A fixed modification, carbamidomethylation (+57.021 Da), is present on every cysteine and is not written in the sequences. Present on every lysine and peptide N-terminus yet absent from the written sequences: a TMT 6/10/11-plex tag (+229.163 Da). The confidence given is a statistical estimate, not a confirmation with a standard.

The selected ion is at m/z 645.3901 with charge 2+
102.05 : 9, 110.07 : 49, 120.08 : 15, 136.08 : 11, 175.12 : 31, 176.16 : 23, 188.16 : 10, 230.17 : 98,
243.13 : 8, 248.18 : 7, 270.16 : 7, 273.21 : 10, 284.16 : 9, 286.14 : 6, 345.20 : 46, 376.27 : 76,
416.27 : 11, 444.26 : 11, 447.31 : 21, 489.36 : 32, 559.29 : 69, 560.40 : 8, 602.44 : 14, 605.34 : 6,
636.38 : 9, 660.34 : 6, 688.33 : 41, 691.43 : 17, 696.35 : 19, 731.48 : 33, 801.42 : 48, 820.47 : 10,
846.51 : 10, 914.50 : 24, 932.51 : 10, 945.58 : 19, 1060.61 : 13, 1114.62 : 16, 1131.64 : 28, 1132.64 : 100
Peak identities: 102.05 immonium E; 230.17 intact tag; 243.13 internal EL; 345.20 b1; 376.27 y1; 416.27 a2; 444.26 b2; 489.36 y2; 559.29 b3; 602.44 y3; 636.38 precursor-H2O(2+); 660.34 a4; 688.33 b4; 731.48 y4; 801.42 b5; 846.51 y5; 914.50 b6; 945.58 y6
Likeliest peptide: DVDELLK
Match confidence: 0.99
Mods: only the fixed ones
Monoisotopic mass: 1288.7644 Da
Bond coverage: 6 of 6
Protein: Amidase domain-containing protein (NEMVEDRAFT_v1g248257, A7SZS0)
Residues: 58-64
Observed mass: 1288.766 Da
Residues whose order the peaks leave open: none

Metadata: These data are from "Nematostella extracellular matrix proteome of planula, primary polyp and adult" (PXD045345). Species of origin: Nematostella vectensis. Sample conditions: material: decellularized mesoglea (extracellular matrix). Enzymatic digestion was performed using trypsin. Acquisition was done on Q Exactive.